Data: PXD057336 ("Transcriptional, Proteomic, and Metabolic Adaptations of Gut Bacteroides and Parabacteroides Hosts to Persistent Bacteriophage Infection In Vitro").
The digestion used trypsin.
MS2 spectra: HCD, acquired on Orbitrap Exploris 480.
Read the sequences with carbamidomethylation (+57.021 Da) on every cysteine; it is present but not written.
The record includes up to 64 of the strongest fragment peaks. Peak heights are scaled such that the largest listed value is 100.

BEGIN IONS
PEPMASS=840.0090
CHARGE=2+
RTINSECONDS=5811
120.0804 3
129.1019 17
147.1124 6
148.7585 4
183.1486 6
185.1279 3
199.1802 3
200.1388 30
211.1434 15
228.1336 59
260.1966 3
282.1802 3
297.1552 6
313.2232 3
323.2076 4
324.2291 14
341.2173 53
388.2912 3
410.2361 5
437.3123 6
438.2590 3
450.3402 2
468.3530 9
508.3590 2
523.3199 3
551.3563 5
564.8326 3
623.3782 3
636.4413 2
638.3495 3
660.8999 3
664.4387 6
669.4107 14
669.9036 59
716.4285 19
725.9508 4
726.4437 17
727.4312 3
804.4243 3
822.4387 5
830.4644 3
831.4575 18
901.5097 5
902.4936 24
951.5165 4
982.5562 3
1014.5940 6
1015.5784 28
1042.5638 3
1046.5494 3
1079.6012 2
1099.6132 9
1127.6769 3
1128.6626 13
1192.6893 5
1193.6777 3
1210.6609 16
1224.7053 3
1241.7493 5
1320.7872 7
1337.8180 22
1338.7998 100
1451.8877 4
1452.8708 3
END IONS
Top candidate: NLLPLIIAN[Deamidated]GGVDKIK (0.99)
Mods: deamidation on N9
Calculated mass: 1678.0029 Da
Precursor error: +0.3 ppm
Intensity explained: 76%
Bonds covered: 11 of 15
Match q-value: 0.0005
Observed mass: 1678.003 Da
Fragment annotation: [(1338.7998, "y13"), (669.9036, "y13++"), (228.1336, "b2"), (341.2173, "b3"), (200.1388, "a2"), (1015.5784, "y10"), (902.4936, "y9"), (716.4285, "y7"), (831.4575, "y8"), (726.4437, "y14++"), (129.1019, "y1-H2O"), (211.1434, "int LP"), (324.2291, "int LLP"), (1128.6626, "y11"), (1320.7872, "y13-H2O"), (437.3123, "int LLPL"), (183.1486, "int LP-CO"), (664.4387, "b6"), (147.1124, "y1"), (551.3563, "b5"), (1241.7493, "y12"), (1451.8877, "y14"), (323.2076, "b3-H2O"), (313.2232, "a3"), (623.3782, "int PLIIAN[Deamidated]"), (185.1279, "int IA"), (388.2912, "y3"), (564.8326, "y11++"), (260.1966, "y2"), (660.8999, "y13-H2O++"), (636.4413, "a6")]